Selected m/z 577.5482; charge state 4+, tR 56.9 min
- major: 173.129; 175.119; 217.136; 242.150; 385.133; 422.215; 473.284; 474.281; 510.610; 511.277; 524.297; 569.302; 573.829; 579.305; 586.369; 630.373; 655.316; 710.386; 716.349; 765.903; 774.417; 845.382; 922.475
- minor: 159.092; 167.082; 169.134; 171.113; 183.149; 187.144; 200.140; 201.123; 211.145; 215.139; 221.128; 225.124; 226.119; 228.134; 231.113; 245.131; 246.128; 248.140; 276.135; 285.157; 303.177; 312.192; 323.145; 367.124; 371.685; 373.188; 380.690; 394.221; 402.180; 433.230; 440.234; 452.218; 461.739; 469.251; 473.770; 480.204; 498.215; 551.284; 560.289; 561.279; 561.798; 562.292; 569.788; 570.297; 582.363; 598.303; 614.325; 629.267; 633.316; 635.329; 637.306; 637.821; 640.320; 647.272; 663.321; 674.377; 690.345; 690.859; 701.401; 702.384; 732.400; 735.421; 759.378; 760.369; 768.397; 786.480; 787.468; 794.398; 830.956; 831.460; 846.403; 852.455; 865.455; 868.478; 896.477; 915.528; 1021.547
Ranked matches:
  EGDTLMLQC[+57.0215]LVTGHPRPQVR [very likely, 90%]
Molecular formula: C97H163N31O30S2; Calculated monoisotopic mass: 2306.1624 Da; Error: +0.6 ppm; Explained intensity: 28%; Bond coverage: 9 of 19; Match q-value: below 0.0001; Measured neutral mass: 2306.164 Da; Residues whose order the peaks leave open: E1-L5, G13-V19
Peak labels: y1 175.119, internal MLQ 373.188, b4-18 385.133, internal LQC[+57.0215] 402.180, y8^2 473.770, b5-18 498.215, y9^2 524.297, y10^2 573.829, b6-18 629.267, y11^2 630.373, b6 647.272, y12^2 710.386, y6-17 735.421, y13-17^2 765.903, y13^2 774.417, y14^2 830.956, y14^2+i 831.460, y15^2 896.477
Probable second peptide in the scan: GQHVPGSPFQFTVGPLGEGGAHK (4+, m/z 576.79): b3 323.145, b4 422.215, y5 469.251, y7 655.316, b7 663.321, y8 768.397, y9 865.455, y10 922.475, y11 1021.547

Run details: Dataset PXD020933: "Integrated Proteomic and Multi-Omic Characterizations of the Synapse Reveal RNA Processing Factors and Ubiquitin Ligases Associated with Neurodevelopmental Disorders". Species listed for the study: Homo sapiens and Mus musculus. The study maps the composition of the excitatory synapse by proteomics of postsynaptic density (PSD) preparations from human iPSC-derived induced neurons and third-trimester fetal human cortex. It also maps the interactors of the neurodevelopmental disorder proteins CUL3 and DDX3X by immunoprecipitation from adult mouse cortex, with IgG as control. Recorded for this sample: strain: hiPSC-derived induced neurons; material: induced neurons; time: 3 weeks; extract: postsynaptic density fraction. The protein sample was treated with trypsin for digestion. Measured on Q Exactive (HCD).